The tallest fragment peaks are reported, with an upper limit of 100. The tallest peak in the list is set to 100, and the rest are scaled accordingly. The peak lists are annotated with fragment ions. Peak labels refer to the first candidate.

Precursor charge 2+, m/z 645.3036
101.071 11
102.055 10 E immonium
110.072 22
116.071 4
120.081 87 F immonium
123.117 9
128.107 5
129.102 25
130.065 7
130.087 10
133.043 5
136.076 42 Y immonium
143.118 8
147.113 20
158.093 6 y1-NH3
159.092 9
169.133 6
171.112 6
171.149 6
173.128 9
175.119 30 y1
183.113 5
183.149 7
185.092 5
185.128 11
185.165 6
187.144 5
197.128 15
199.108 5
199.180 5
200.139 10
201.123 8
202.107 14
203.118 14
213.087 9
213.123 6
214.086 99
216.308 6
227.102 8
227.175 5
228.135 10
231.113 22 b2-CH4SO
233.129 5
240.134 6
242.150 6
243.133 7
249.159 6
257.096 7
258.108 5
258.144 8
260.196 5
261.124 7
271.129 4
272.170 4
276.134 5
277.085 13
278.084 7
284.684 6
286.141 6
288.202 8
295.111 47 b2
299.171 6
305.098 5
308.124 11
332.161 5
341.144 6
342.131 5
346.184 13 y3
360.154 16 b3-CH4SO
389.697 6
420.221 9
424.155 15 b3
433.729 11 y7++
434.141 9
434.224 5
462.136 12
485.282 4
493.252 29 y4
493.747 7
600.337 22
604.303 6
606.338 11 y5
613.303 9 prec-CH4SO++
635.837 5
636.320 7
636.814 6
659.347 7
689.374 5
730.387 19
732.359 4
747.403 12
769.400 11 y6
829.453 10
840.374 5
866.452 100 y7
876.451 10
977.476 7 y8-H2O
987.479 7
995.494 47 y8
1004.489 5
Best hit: FM(ox)EPYIFGNR
Match confidence: 0.99
Modifications: oxidation on M2 | Formula: C60H84N14O16S | Precursor mass error: +1.2 ppm | Intensity explained: 41% | Bonds covered: 7 of 9 | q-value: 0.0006 | Species: Mus musculus | Neutral mass: 1288.593 Da | Stretches of unproven order: F1-M2, G8-N9

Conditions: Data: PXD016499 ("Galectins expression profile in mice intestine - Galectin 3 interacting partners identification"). The sample was sourced from Mus musculus. The study asks whether glycolipid- and galectin-driven (GL-Lect) endocytosis operates in mouse intestinal enterocytes. Galectins in jejunum enterocyte lysates were enriched with lactose beads and identified by MS. His-tagged galectin-3 bound to jejunum (versus PBS alone) was pulled down with Ni-NTA to identify its binding partners. Sample conditions: strain: C57BL/6; material: jejunum enterocytes. Enzyme: trypsin. Note that fragmentation was by HCD.